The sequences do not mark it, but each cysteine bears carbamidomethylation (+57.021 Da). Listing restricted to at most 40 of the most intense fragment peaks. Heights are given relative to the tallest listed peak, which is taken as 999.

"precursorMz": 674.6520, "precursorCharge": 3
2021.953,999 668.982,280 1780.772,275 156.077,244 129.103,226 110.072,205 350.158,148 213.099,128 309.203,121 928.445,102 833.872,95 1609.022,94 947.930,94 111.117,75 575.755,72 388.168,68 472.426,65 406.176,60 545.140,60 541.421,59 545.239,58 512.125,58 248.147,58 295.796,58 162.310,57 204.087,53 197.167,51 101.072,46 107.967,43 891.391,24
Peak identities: 156.08 [y(1)+ +H] | 213.10 [y(2)+ +G] | 350.16 [y(3)+ +H] | 928.45 [y(9)+] | 1780.77 [y(16)+] | 668.98 [prec-NH3+++] | 2021.95 [prec+] | 101.07 [Q immonium] | 110.07 [H immonium]
First choice: KLDDDLEHQGGHVLDHGH - good
Mods: none
Precursor error: -0.5 ppm
Intensity explained: 61%
Bonds covered: 5 of 17
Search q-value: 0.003
Species: Homo sapiens

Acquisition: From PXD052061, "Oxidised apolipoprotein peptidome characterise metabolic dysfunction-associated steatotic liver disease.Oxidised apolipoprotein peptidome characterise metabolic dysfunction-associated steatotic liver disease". The sample derives from Homo sapiens. These are peptides measured without any protease digest. Measured on Q Exactive.